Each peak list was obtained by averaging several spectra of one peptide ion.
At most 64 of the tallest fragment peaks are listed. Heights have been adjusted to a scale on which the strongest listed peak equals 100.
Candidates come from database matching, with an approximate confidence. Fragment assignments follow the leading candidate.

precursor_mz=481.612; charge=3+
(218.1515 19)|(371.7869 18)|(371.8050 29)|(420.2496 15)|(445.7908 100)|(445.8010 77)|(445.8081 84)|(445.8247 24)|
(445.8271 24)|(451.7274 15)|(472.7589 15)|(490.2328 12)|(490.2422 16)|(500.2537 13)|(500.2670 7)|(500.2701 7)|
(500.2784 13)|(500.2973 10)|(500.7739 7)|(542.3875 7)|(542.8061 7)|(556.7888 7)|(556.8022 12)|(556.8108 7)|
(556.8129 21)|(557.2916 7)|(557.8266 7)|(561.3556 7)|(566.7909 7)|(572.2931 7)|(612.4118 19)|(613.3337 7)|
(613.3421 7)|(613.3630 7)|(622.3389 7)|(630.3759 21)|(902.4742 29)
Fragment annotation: y2 (218.1515); y6 (612.4118); y11^2+ (561.3556); y12^3+ (420.2496); b9 (902.4742); b9^2+ (451.7274); b10^2+ (500.2537); b11^2+ (556.8022); b12^2+ (613.3421); b5-H2O (557.2916)
Candidate: (ac)-AAHRPNAAAPLLAK (0.90)
PTMs: acetylation on the N-terminus; Formula: C64H107N21O17; Intensity explained: 20%; Backbone bonds with an ion: 7 of 13; Order taken from the database: A1-A2, R4-A8, A13-K14

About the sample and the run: The sample was prepared from Zea mays. The spectra were recorded with CID fragmentation.